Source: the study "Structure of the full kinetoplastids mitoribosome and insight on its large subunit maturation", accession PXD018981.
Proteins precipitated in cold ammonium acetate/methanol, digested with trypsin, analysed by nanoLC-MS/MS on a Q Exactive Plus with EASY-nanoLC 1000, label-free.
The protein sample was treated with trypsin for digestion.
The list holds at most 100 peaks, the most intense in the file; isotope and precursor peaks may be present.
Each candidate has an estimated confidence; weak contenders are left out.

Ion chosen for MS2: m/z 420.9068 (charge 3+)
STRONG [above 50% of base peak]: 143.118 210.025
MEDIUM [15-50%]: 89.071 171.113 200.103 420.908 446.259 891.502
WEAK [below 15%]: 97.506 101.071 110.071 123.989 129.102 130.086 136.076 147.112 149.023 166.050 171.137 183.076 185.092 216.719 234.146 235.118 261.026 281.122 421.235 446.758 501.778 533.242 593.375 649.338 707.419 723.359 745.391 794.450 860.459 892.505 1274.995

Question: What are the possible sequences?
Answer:
1) AVAQPSNPHVLK: almost certain, 99%

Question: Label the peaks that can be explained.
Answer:
| m/z | ion |
|---|---|
| 101.07 | imm(Q) |
| 110.07 | imm(H) |
| 129.10 | y1-H2O |
| 130.09 | y1-NH3 |
| 143.12 | a2 |
| 147.11 | y1 |
| 171.11 | b2 |
| 185.09 | internal PS |
| 200.10 | internal AQ |
| 235.12 | internal PH |
| 420.91 | precursor^3 |
| 446.26 | y8^2 |
| 446.76 | y8^2 13C |
| 533.24 | internal PSNPH |
| 593.38 | y5 |
| 707.42 | y6 |
| 794.45 | y7 |
| 891.50 | y8 |
| 892.51 | y8 13C |